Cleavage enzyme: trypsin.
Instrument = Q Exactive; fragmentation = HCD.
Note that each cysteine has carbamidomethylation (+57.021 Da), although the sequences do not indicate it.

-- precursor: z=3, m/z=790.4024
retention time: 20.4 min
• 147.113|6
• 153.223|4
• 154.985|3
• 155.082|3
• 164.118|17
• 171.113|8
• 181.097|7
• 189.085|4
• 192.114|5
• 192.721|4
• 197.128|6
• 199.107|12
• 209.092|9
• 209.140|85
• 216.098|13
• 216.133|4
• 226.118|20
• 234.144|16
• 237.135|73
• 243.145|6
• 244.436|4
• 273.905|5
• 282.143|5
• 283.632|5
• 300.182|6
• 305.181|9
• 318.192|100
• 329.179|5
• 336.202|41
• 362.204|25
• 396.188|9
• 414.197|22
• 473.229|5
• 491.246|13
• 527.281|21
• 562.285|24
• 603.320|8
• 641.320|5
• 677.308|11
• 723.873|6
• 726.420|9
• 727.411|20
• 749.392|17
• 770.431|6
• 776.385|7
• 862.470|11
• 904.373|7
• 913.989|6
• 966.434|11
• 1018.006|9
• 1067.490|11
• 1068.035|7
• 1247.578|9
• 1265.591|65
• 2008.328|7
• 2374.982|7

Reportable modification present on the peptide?
Nope.

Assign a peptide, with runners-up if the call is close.
HVVPTSQLNKPTTTSTDAEGASK (very high, 99%)

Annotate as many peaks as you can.
mz,ion
147.11,y1
171.11,PT-CO internal
181.10,PT-H2O internal
189.09,TS internal
197.13,VP internal
199.11,PT internal
209.14,a2
216.10,SQ internal
216.13,y2-H2O
234.14,y2
237.14,b2
243.15,NK internal
305.18,y3
318.19,b3-H2O
329.18,SQL internal
336.20,b3
362.20,y4
414.20,PTSQ internal
473.23,y5-H2O
491.25,y5
527.28,PTSQL internal
562.29,y6
603.32,b6-H2O
641.32,PTSQLN internal
677.31,y7
749.39,b7
862.47,b8
966.43,y10
1067.49,y11
1247.58,y13-H2O
1265.59,y13

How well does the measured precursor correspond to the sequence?
Since the calculated m/z is 790.4030, the error works out to -0.7 ppm.